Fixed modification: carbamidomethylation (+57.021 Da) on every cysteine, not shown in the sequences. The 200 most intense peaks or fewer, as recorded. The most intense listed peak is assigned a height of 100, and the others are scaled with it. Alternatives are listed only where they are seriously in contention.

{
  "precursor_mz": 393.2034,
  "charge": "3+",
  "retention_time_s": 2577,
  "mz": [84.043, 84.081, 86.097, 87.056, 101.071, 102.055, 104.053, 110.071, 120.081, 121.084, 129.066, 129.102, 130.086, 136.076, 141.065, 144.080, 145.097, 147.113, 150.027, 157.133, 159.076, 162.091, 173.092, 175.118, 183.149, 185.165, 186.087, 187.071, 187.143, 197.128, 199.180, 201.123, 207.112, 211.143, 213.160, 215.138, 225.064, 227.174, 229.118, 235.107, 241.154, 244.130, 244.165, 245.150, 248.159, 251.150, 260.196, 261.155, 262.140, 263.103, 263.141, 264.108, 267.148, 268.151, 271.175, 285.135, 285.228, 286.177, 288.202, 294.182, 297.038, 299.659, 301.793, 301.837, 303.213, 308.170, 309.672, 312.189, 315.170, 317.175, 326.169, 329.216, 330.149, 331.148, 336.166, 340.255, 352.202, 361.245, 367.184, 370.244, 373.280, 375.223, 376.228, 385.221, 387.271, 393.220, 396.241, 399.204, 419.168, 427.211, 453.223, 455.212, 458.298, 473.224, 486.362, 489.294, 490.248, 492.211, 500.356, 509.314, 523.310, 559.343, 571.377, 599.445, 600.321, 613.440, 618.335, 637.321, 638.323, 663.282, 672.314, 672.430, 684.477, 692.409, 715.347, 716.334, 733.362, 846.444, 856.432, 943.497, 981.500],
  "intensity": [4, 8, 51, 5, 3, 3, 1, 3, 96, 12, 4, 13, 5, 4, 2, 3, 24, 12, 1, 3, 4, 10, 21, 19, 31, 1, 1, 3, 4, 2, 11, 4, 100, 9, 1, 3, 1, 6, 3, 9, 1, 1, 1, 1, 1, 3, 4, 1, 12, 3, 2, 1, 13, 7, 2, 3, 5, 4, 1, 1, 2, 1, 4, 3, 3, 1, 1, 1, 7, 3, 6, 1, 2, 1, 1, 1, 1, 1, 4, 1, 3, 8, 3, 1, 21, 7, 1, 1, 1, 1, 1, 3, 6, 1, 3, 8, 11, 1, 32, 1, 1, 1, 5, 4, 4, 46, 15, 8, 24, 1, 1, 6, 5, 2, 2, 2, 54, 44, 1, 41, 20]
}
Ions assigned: 175.12 (y1); 303.21 (y2); 489.29 (y3); 245.15 (y3^2+); 618.34 (y4); 309.67 (y4^2+); 733.36 (y5); 367.18 (y5^2+); 846.44 (y6); 943.50 (y7); 315.17 (y7^3+); 235.11 (b2); 600.32 (y4-H2O); 715.35 (y5-H2O); 716.33 (y5-NH3); 207.11 (a2); 183.15 (internal PL-CO); 201.12 (internal LD-CO); 211.14 (internal PL); 229.12 (internal LD); 326.17 (internal PLD); 455.21 (internal PLDE); 84.04 (E-H2O immonium); 84.08 (K-NH3 immonium); 86.10 (L/I immonium); 102.06 (E immonium); 120.08 (F immonium); 121.08 (F immonium 13C)
Interpretation: SFPLDEWKR, probability 0.99
PTMs: none
Theoretical neutral mass: 1176.5928 Da
Intensity explained: 54%
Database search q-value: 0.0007
Organism: Sordaria macrospora
Measured neutral mass: 1176.588 Da
Peptide ends: one end was not made by the enzyme
Order taken from the database: S1-F2

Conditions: The sample under study is from Sordaria macrospora. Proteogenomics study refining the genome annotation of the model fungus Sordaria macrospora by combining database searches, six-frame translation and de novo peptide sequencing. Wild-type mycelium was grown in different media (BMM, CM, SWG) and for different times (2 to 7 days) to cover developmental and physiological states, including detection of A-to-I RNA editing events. Experimental condition: strain: R19027 (wild type); genotype: wild type; genome: PRJNA391581; material: mycelium; time: 7 days; medium: BMM liquid medium; method: trypsin digestion, pH 8. Cleavage enzyme: trypsin.